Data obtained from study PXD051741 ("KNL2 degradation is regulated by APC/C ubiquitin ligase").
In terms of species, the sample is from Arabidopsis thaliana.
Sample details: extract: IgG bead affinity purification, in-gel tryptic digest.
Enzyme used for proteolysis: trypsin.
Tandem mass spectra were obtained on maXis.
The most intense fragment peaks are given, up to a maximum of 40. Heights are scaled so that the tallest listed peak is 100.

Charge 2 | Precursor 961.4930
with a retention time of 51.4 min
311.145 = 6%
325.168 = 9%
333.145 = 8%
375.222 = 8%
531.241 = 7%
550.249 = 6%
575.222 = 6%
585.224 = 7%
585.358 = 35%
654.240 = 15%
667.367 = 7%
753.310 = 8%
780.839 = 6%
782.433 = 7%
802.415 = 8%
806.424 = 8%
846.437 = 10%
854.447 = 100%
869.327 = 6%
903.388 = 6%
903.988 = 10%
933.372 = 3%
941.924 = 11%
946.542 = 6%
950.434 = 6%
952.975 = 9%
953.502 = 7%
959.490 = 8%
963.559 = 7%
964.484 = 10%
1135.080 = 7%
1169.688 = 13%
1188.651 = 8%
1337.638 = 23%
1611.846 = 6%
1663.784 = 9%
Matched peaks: y3+ = 375.222, y5+ = 585.358, y10+ = 1169.688, y14++ = 854.447, y15++ = 903.988, b6+ = 753.310, b11+ = 1337.638, p-NH3++ = 952.975, internal PDYYD = 654.240
Interpretation: DVPDYYDIIKDPIDLK
Reliability: 0.90
Modified residues: none; Monoisotopic mass: 1920.9721 Da; Mass error: -0.3 ppm; Bonds covered: 5 of 15; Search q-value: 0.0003; Precursor neutral mass: 1920.971 Da; Order taken from the database: P3-Y6, D7-D11, P12-I13, D14-K16